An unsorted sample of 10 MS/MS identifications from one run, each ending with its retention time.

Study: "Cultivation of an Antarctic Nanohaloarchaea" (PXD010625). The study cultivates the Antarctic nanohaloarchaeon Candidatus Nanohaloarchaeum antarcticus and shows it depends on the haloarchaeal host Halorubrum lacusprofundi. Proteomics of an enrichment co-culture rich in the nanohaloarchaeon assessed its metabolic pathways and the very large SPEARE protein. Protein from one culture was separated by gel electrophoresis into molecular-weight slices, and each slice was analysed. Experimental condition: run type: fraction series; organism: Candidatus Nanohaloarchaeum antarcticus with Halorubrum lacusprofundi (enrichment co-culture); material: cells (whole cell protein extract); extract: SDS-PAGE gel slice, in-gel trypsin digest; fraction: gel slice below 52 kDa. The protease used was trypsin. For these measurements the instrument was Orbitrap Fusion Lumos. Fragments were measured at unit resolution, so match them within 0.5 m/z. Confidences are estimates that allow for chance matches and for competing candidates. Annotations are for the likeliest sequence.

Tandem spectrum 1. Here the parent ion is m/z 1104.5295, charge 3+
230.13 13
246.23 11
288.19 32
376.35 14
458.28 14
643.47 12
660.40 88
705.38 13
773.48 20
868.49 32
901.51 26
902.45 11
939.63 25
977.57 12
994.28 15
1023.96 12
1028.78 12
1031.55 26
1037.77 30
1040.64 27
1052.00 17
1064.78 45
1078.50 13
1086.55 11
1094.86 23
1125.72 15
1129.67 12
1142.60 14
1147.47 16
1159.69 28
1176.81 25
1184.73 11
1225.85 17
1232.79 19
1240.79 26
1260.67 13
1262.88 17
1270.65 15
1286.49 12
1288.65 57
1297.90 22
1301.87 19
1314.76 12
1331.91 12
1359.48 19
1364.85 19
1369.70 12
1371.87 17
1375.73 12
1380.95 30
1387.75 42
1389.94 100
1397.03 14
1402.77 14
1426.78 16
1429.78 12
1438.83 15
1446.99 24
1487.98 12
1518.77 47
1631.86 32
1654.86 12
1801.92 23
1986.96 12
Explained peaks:
| m/z | ion |
|---|---|
| 660.40 | y5 |
| 773.48 | y6 +I |
| 1031.55 | y8 +EE |
| 1159.69 | y9 +Q |
| 1288.65 | y10 +E |
| 1387.75 | y11 +V |
| 1518.77 | y12 +M |
| 1631.86 | y13 +L |
| 1801.92 | y15 +GL |
| 901.51 | y15++ |
| 1986.96 | y17 +GQ |
| 994.28 | y17++ |
| 1037.77 | y18++ +S |
| 1176.81 | y20++ +YD |
| 1297.90 | y22++ +LE |
| 1389.94 | y24++ +PS |
| 1052.00 | y27+++ +FID |
| 1142.60 | y9-NH3 |
| 1369.70 | y11-H2O |
| 1028.78 | y18-H2O++ |
| 1380.95 | y24-H2O++ |
| 288.19 | b3-H2O |
Best match: GTFIDPSLEYDSGQGLLMVEQEEIPNHHR, very strong
tR = 36.9 min

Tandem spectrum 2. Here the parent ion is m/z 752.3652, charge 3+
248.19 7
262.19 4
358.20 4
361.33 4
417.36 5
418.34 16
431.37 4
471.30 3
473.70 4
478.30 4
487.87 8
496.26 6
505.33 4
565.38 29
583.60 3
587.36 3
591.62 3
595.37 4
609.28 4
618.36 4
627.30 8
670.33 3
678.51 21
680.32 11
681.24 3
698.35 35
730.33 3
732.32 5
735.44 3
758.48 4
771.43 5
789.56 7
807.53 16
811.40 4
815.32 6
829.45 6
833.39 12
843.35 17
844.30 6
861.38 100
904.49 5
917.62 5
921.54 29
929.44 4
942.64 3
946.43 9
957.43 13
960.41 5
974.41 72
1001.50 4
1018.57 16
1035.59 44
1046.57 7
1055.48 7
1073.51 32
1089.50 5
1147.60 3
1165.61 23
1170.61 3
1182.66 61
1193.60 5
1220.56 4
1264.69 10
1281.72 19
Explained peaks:
| m/z | ion |
|---|---|
| 248.19 | y2 +TK |
| 361.33 | y3 +L |
| 418.34 | y4 +G |
| 565.38 | y5 +F |
| 678.51 | y6 +I |
| 807.53 | y7 +E |
| 921.54 | y8 +N |
| 1035.59 | y9 +N |
| 1182.66 | y10 +F |
| 1281.72 | y11 +V |
| 496.26 | b4 |
| 627.30 | b5 +M |
| 861.38 | b7 +AY |
| 431.37 | b7++ |
| 974.41 | b8 +I |
| 487.87 | b8++ |
| 1073.51 | b9 +V |
| 1220.56 | b10 +F |
| 904.49 | y8-NH3 |
| 1018.57 | y9-NH3 |
| 1165.61 | y10-NH3 |
| 1264.69 | y11-NH3 |
| 478.30 | b4-H2O |
| 609.28 | b5-H2O |
| 680.32 | b6-H2O |
| 843.35 | b7-H2O |
| 957.43 | b8-NH3 |
| 670.33 | a6 |
| 833.39 | a7 |
| 946.43 | a8 |
| 698.35 | b6 or y12++ |
Best match: ENHDMAYIVFNNEIFGLTK, very strong
tR = 39.8 min

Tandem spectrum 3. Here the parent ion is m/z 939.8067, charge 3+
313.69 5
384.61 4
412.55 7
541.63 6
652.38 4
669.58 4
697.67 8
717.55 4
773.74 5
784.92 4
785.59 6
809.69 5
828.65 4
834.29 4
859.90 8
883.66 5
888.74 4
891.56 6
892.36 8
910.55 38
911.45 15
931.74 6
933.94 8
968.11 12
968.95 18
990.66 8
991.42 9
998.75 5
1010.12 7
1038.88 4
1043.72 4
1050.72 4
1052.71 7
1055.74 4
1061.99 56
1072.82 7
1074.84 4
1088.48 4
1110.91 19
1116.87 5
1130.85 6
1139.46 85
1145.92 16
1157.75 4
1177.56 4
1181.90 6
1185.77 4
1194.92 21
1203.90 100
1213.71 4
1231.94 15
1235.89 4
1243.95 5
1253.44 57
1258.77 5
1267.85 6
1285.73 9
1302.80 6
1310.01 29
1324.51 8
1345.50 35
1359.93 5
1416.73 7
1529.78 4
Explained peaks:
| m/z | ion |
|---|---|
| 1302.80 | y12 |
| 717.55 | y13++ +M |
| 809.69 | y15++ +AL |
| 859.90 | y16++ +T |
| 910.55 | y17++ +T |
| 968.11 | y18++ +D |
| 1110.91 | y20++ +VW |
| 1139.46 | y21++ +G |
| 1203.90 | y22++ +E |
| 1253.44 | y23++ +V |
| 1310.01 | y24++ +L |
| 1345.50 | y25++ +A |
| 697.67 | b7 |
| 883.66 | b8 +W |
| 1285.73 | y12-NH3 |
| 1529.78 | y14-NH3 |
| 1194.92 | y22-H2O++ or y22-NH3++ |
| 933.94 | precursor-H2O+++ |
Best match: KALVEGVWDTTALMGANEEAVRETAR, strong
tR = 34.9 min

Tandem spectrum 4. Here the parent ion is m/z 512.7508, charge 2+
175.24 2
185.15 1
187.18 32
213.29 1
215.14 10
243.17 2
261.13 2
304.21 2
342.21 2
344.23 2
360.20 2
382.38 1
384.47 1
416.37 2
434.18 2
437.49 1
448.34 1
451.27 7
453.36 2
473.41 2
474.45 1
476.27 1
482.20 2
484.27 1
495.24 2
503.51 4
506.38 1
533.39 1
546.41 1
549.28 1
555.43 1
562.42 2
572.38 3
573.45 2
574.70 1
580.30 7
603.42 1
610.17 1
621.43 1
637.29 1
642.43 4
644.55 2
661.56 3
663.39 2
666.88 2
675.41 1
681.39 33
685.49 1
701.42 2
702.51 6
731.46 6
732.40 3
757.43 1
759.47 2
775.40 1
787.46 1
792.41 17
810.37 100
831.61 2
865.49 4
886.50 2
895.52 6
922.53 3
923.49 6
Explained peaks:
| m/z | ion |
|---|---|
| 175.24 | y1 +R |
| 451.27 | y3 +FE |
| 580.30 | y4 +E |
| 681.39 | y5 +T |
| 810.37 | y6 +E |
| 923.49 | y7 +L |
| 215.14 | b2 +TL |
| 344.23 | b3 +E |
| 562.42 | y4-H2O |
| 792.41 | y6-H2O |
| 453.36 | y7-H2O++ |
| 187.18 | a2 |
Best match: TLETEFER, very strong
tR = 28.0 min

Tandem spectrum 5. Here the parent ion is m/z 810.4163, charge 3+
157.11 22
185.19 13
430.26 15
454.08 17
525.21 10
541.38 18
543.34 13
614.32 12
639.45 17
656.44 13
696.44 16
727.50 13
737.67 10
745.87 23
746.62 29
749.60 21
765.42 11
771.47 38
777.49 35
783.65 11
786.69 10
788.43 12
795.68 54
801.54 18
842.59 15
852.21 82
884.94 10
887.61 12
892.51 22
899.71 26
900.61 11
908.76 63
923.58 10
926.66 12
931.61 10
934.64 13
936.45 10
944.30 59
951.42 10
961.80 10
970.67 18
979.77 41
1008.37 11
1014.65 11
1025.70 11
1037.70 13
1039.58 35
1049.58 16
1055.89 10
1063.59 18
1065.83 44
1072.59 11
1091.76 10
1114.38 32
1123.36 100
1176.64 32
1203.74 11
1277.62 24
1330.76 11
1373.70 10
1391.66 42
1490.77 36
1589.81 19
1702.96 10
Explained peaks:
| m/z | ion |
|---|---|
| 541.38 | y5 |
| 777.49 | y7 +HV |
| 892.51 | y8 +D |
| 1039.58 | y9 +F |
| 1176.64 | y10 +H |
| 1277.62 | y11 +T |
| 639.45 | y11++ |
| 1391.66 | y12 +N |
| 1490.77 | y13 +V |
| 745.87 | y13++ |
| 1589.81 | y14 +V |
| 795.68 | y14++ |
| 1702.96 | y15 +L |
| 852.21 | y15++ |
| 908.76 | y16++ +L |
| 944.30 | y17++ +A |
| 979.77 | y18++ +A |
| 1065.83 | y20++ +GD |
| 1123.36 | y21++ +D |
| 185.19 | b2 +AI |
| 543.34 | b6 |
| 614.32 | b7 +A |
| 727.50 | b8 +L |
| 899.71 | y16-H2O++ |
| 970.67 | y18-H2O++ |
| 157.11 | a2 or y1-H2O |
| 1373.70 | y12-H2O or b14-NH3 |
Best match: AIDGDAALLVVNTHFDHVSAHAR, very strong
tR = 32.7 min

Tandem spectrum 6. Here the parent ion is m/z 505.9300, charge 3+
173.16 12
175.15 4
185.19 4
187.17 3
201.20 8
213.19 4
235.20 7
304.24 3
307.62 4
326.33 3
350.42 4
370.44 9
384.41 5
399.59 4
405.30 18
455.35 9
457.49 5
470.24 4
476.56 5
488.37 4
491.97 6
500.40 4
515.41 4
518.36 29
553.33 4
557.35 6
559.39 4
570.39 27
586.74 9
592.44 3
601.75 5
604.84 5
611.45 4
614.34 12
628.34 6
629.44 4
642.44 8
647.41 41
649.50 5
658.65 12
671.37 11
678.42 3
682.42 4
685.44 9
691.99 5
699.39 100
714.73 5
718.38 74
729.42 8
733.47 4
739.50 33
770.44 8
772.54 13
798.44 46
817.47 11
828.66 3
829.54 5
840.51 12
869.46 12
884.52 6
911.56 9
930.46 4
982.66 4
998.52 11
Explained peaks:
| m/z | ion |
|---|---|
| 175.15 | y1 +R |
| 304.24 | y2 +E |
| 405.30 | y3 +T |
| 518.36 | y4 +I |
| 647.41 | y5 +E |
| 718.38 | y6 +A |
| 817.47 | y7 +V |
| 384.41 | b4 |
| 455.35 | b5 +A |
| 570.39 | b6 +D |
| 699.39 | b7 +E |
| 350.42 | b7++ |
| 798.44 | b8 +V |
| 869.46 | b9 +A |
| 998.52 | b10 +E |
| 553.33 | b6-NH3 |
| 671.37 | b13++ or y13-H2O++ |
Best match: RAGVADEVAEITER, very strong
tR = 29.6 min

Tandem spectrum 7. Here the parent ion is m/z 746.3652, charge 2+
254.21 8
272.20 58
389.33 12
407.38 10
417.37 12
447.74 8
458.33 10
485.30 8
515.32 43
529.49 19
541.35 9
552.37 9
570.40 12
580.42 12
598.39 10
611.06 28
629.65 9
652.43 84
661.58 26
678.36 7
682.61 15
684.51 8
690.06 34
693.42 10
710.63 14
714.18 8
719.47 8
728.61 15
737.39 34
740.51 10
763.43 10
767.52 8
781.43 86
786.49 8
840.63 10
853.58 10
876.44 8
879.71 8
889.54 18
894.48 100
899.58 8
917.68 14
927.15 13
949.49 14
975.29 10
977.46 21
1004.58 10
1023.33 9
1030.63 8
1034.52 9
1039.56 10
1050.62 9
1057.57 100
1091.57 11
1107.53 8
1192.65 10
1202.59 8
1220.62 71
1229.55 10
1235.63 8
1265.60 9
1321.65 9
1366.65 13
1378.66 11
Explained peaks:
| m/z | ion |
|---|---|
| 458.33 | y4 |
| 515.32 | y5 +G |
| 652.43 | y6 +H |
| 781.43 | y7 +E |
| 894.48 | y8 +L |
| 447.74 | y8++ |
| 1057.57 | y9 +Y |
| 529.49 | y9++ |
| 1220.62 | y10 +Y |
| 1321.65 | y11 +T |
| 661.58 | y11++ |
| 1378.66 | y12 +G |
| 690.06 | y12++ |
| 598.39 | b5 |
| 977.46 | b8 +LEH |
| 1034.52 | b9 +G |
| 1091.57 | b10 +G |
| 763.43 | y7-H2O |
| 876.44 | y8-H2O |
| 1039.56 | y9-H2O |
| 580.42 | b5-H2O |
| 693.42 | b6-H2O |
| 570.40 | a5 |
| 949.49 | a8 |
| 1192.65 | a11 |
| 254.21 | b3-H2O or y2-H2O |
| 272.20 | y2 or b3 |
| 611.06 | y10++ or b11++ |
| 1202.59 | b11-H2O or y10-H2O |
| 737.39 | precursor-H2O++ |
Best match: LGTYYLEHGGEPR, very strong
tR = 27.0 min

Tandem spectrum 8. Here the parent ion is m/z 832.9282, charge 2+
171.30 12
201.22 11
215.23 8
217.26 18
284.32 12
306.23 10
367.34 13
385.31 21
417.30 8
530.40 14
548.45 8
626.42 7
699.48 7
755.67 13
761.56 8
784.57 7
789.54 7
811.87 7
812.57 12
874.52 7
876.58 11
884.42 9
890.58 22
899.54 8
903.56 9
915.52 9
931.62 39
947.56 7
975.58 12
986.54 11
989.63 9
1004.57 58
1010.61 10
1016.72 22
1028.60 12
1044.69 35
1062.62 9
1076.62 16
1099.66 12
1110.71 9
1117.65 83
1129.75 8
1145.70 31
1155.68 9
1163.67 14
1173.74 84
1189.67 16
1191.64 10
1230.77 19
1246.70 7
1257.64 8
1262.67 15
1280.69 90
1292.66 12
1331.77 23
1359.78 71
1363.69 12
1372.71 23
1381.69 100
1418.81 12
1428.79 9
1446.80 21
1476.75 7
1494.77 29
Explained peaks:
| m/z | ion |
|---|---|
| 306.23 | y3 +SEA |
| 890.58 | y8 |
| 1004.57 | y9 +N |
| 1117.65 | y10 +L |
| 1280.69 | y11 +Y |
| 1381.69 | y12 +T |
| 1494.77 | y13 +L |
| 171.30 | b2 +GI |
| 284.32 | b3 +L |
| 385.31 | b4 +T |
| 548.45 | b5 +Y |
| 931.62 | b8 +LNR |
| 1044.69 | b9 +I |
| 1173.74 | b10 +E |
| 1230.77 | b11 +G |
| 1359.78 | b12 +E |
| 1446.80 | b13 +S |
| 201.22 | y2-H2O |
| 417.30 | y4-H2O |
| 986.54 | y9-H2O |
| 1099.66 | y10-H2O |
| 1262.67 | y11-H2O |
| 1363.69 | y12-H2O |
| 1476.75 | y13-H2O |
| 367.34 | b4-H2O |
| 530.40 | b5-H2O |
| 1155.68 | b10-H2O |
| 1428.79 | b13-H2O |
| 1016.72 | a9 |
| 1145.70 | a10 |
| 1331.77 | a12 |
| 1418.81 | a13 |
Best match: GILTYLNRIEGESEA, very strong
tR = 37.3 min

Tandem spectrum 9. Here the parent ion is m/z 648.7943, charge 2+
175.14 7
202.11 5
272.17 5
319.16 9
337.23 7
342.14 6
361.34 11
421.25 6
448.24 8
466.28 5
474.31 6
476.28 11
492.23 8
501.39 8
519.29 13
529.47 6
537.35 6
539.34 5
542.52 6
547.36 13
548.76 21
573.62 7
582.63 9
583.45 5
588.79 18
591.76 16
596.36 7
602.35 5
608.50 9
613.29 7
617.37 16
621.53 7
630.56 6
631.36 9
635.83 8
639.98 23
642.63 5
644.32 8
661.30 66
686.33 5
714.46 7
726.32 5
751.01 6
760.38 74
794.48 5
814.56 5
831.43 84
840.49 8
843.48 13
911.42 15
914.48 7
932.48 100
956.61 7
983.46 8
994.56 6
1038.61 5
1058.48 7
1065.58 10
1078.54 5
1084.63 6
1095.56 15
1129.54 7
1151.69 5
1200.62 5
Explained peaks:
| m/z | ion |
|---|---|
| 175.14 | y1 +R |
| 361.34 | y3 +AD |
| 476.28 | y4 +D |
| 547.36 | y5 +A |
| 661.30 | y6 +N |
| 760.38 | y7 +V |
| 831.43 | y8 +A |
| 932.48 | y9 +T |
| 1095.56 | y10 +Y |
| 202.11 | b3 +SGG |
| 466.28 | b5 +YT |
| 537.35 | b6 +A |
| 272.17 | y2-H2O |
| 644.32 | y6-NH3 |
| 914.48 | y9-H2O |
| 1078.54 | y10-NH3 |
| 448.24 | b5-H2O |
| 519.29 | b6-H2O |
| 337.23 | a4 |
| 639.98 | precursor-H2O++ |
Best match: SGGYTAVNADADR, very strong
tR = 23.1 min

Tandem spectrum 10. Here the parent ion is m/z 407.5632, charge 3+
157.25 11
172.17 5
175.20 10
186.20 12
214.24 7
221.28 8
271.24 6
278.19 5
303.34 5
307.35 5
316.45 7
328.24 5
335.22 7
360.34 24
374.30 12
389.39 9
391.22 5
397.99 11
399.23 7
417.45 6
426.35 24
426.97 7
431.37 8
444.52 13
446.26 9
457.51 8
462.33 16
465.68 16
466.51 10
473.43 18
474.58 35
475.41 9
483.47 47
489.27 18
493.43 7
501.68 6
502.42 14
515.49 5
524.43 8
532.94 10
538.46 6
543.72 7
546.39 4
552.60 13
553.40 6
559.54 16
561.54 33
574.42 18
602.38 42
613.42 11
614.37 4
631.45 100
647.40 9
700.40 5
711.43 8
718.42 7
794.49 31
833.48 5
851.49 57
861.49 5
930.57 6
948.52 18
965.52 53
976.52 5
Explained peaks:
| m/z | ion |
|---|---|
| 175.20 | y1 +R |
| 303.34 | y2 +K |
| 360.34 | y3 +G |
| 473.43 | y4 +I |
| 574.42 | y5 +T |
| 631.45 | y6 +G |
| 316.45 | y6++ |
| 794.49 | y7 +Y |
| 397.99 | y7++ |
| 851.49 | y8 +G |
| 426.35 | y8++ |
| 965.52 | y9 +N |
| 483.47 | y9++ |
| 532.94 | y10++ +V |
| 561.54 | y11++ +G |
| 647.40 | b7 |
| 861.49 | b9 +TI |
| 431.37 | b9++ |
| 613.42 | y6-H2O |
| 948.52 | y9-NH3 |
| 157.25 | b2 or y1-H2O |
Best match: VGVNGYGTIGKR, very strong
tR = 24.6 min